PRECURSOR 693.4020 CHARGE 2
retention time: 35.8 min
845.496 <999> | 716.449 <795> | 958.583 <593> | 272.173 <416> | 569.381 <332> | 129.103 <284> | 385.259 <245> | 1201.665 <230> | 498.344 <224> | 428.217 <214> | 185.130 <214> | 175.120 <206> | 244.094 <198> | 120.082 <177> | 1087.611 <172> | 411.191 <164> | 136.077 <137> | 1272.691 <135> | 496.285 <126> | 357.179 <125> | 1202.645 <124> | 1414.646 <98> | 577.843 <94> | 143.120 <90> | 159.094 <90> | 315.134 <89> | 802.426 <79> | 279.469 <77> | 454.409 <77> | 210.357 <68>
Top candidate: LANELEFAIIPR
Match probability: 90%
Also possible: n/a
Modifications: none | Monoisotopic mass: 1384.7715 Da | Precursor error: +13.0 ppm | Intensity explained: 80% | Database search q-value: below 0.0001 | From protein: FAD-binding oxidoreductase (C3Y92_05360, A0A4P6HLB4) | Neutral mass: 1384.789 Da
Labelled peaks: 120.082 Imm-F, 175.120 y_1, 185.130 b_2, 244.094 internal NE, 272.173 y_2, 315.134 internal ANE, 357.179 internal NEL, 385.259 y_3, 411.191 b_4-NH3, 428.217 b_4, 498.344 y_4, 569.381 y_5, 716.449 y_6, 845.496 y_7, 958.583 y_8, 1087.611 y_9, 1201.665 y_10, 1272.691 y_11

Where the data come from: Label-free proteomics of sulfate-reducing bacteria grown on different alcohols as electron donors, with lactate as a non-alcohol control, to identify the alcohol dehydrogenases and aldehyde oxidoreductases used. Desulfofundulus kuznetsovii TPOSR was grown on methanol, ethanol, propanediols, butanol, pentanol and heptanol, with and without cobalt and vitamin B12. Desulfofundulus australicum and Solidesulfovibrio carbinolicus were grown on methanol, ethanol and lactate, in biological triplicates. Conditions of this sample: material: cells; genotype: wild type; treatment: electron donor: ethanol; dose: 20 mM; medium: sulfate basal medium with cobalt and vitamin B12; time: mid-exponential phase. enzyme=trypsin. The instrument was Orbitrap Exploris 480, and the fragmentation method was HCD.